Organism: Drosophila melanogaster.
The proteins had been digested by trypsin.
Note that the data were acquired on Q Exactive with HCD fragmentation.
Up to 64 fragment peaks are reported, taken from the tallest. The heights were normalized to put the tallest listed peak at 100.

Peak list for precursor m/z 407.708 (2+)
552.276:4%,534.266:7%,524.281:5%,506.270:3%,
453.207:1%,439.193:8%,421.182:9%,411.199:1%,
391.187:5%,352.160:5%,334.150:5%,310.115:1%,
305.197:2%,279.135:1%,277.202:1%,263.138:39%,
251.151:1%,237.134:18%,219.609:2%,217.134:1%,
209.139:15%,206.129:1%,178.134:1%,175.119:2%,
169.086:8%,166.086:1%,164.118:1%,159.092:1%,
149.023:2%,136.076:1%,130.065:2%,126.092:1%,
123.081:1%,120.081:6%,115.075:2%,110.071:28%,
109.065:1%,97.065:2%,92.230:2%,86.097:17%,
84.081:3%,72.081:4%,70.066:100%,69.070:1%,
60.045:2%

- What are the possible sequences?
  HVDSLPF
Estimated confidence: strong, 95%

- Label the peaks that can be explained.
  166.086 (y1), 263.138 (y2), 237.134 (b2), 352.160 (b3), 439.193 (b4), 552.276 (b5), 334.150 (b3-H2O), 421.182 (b4-H2O), 534.266 (b5-H2O), 209.139 (a2), 411.199 (a4), 524.281 (a5), 60.045 (S immonium), 70.066 (P immonium), 72.081 (V immonium), 86.097 (L/I immonium), 110.071 (H immonium), 120.081 (F immonium)

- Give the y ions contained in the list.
  y1 and y2.